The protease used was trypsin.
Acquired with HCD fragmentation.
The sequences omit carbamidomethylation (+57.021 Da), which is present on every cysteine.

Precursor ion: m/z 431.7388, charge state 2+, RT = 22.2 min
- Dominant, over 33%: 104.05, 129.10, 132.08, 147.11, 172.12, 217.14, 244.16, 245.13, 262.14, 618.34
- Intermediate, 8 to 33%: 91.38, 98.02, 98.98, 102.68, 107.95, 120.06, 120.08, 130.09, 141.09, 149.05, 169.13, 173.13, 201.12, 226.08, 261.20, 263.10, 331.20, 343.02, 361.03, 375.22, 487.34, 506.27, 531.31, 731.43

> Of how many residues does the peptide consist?
Residues: 8.

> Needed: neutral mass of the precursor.
861.463 Da, found by subtracting 1.00728 from the m/z and multiplying the difference by 2.

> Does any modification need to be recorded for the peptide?
No modifications to list.

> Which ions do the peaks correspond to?
imm. M 104.05
y1-H2O 129.10
y1-NH3 130.09
y1 147.11
int(LS-CO) 173.13
int(LS) 201.12
a2 217.14
y2 244.16
b2 245.13
y3 331.20
y5 531.31
y6 618.34
y7 731.43

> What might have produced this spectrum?
MLSSISPK - 0.99

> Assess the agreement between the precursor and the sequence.
Compared with the calculated m/z (431.7388), the error amounts to +0.1 ppm.

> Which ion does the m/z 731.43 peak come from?
At m/z 731.43 the ion is y7, which denotes the last 7 residues (LSSISPK), charge 1+.

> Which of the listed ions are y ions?
y1, y2, y3, y5, y6 and y7.

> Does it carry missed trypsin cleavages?
It has none.